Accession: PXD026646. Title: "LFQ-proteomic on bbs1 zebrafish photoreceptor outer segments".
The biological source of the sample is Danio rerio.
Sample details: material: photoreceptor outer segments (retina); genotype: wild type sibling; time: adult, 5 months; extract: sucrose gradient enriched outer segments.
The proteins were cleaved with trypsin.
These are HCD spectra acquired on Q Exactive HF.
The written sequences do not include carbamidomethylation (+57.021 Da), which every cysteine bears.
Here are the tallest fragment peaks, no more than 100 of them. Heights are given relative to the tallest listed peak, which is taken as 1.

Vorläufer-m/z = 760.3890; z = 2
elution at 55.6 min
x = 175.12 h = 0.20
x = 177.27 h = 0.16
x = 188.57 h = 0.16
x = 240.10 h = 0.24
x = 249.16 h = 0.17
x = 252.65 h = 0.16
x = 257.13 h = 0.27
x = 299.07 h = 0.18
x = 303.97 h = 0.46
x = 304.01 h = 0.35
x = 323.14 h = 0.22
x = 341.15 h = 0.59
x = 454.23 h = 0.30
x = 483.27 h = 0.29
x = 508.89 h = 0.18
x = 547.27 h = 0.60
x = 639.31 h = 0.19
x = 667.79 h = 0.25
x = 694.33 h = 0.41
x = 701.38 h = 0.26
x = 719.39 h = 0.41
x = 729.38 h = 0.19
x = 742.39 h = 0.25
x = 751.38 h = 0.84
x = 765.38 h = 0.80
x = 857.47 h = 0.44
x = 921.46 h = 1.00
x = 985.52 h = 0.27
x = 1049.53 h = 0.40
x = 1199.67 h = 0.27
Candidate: QQTLQGVAFPM[Oxidation]QR (0.99)
Modified residues: oxidation on M11 | Precursor error: +1.4 ppm | Share of listed intensity explained: 70% | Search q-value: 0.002 | Observed mass: 1518.763 Da | Order not shown by the fragments: T3-L4, G6-V7, P10-Q12
Fragment matches: {"y1": 175.12, "b2-NH3": 240.10, "b2": 257.13, "b3-NH3": 341.15, "b4-NH3": 454.23, "y4-CH4SO": 483.27, "y4": 547.27, "b6-NH3": 639.31, "y5": 694.33, "y6-CH4SO": 701.38, "prec-H2O^2": 751.38, "y6": 765.38, "y8-CH4SO": 857.47, "y8": 921.46, "y9-CH4SO": 985.52, "y9": 1049.53, "y11-CH4SO": 1199.67}